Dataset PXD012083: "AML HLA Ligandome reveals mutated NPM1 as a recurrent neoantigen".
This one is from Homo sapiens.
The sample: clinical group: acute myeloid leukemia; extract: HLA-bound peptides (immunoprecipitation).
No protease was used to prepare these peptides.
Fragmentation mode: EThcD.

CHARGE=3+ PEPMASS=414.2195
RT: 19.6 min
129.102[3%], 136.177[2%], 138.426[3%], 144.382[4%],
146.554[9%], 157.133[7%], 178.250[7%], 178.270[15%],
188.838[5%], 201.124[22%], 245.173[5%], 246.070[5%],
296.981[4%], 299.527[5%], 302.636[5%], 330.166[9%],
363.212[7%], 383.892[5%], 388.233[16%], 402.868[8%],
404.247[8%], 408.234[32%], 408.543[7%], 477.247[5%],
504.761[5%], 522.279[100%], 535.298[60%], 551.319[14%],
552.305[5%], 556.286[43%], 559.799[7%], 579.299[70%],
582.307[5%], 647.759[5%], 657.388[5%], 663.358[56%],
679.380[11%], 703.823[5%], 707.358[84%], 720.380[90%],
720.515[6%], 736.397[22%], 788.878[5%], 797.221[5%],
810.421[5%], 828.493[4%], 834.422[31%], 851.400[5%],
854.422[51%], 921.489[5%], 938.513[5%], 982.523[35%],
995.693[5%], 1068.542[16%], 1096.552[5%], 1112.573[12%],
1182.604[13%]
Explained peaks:
| m/z | ion |
|---|---|
| 404.247 | y3 +KEK |
| 551.319 | y4 +F |
| 679.380 | y5 +Q |
| 736.397 | y6 +G |
| 388.233 | z3 +KEK |
| 535.298 | z4 +F |
| 663.358 | z5 +Q |
| 720.380 | z6 +G |
| 834.422 | z7 +N |
| 245.173 | c2 +RA |
| 408.234 | c3 +Y |
| 522.279 | c4 +N |
| 579.299 | c5 +G |
| 707.358 | c6 +Q |
| 854.422 | c7 +F |
| 982.523 | c8 +K |
| 556.286 | c9 2+ +E |
| 129.102 | y1-H2O |
| 363.212 | a3 |
| 408.543 | precursor-NH3 3+ |
Candidate sequences: {"RAYNGQFKEK": 0.99}
Modifications: none | Formula: C55H85N17O16 | Theoretical neutral mass: 1239.6360 Da | Error: +0.5 ppm | Cleavages seen: 8 of 9 | Protein: Phospholipid-transporting ATPase IK (ATP8B3, O60423) | Location: 114-123 | Taxon: Homo sapiens | Observed mass: 1239.637 Da | Order taken from the database: R1-A2